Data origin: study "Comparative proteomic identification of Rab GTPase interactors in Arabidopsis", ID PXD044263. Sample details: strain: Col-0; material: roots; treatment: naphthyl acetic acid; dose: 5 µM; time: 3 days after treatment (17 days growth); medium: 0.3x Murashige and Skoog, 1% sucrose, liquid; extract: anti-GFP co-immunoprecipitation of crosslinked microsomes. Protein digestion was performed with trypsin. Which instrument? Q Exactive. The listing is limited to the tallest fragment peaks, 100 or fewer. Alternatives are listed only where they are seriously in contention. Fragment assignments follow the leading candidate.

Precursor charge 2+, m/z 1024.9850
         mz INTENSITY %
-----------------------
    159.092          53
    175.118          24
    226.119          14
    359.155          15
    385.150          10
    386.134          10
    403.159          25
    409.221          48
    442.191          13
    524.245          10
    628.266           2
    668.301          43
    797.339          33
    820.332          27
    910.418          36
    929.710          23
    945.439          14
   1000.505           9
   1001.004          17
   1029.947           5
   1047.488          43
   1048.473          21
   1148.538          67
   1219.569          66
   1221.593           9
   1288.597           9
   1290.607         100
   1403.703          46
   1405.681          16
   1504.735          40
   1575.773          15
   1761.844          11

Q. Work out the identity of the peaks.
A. 159.092 -> immonium W, 175.118 -> y1, 359.155 -> internal TDAA, 385.150 -> b3-18, 403.159 -> b3, 409.221 -> y3, 524.245 -> y4, 628.266 -> b6-18, 668.301 -> y6, 797.339 -> y7, 910.418 -> y8, 1047.488 -> y9, 1148.538 -> y10, 1219.569 -> y11, 1290.607 -> y12, 1403.703 -> y13, 1504.735 -> y14, 1575.773 -> y15, 1761.844 -> y17

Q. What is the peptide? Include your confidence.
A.
1. WTDAATLAATHLEGSDYAR, 99%

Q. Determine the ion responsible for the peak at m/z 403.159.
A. The m/z 403.159 peak is b3, meaning the first 3 residues (WTD), charge 1+.

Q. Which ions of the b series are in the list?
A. b3.

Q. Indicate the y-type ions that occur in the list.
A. y1, y3, y4, y6, y7, y8, y9, y10, y11, y12, y13, y14, y15 and y17.